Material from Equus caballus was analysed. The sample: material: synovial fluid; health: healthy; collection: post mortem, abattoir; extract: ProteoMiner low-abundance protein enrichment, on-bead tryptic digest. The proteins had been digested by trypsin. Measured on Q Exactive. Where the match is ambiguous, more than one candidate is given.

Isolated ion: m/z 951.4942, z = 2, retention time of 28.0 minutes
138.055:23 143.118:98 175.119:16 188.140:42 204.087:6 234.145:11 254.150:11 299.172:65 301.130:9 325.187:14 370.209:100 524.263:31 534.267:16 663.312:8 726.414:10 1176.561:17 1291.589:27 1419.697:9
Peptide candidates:
#1 [Carbamidomethyl]-LQALKDGGGASLAEYHSK (40%)
Observed mass: 1900.974 Da
Explained peaks: b3 (370.209), a1 (143.118), b2 (299.172), y13 (1291.589), y12 (1176.561), y4 (534.267), y2 (234.145), b6 (726.414), y14 (1419.697), int. YH (301.130), y5 (663.312)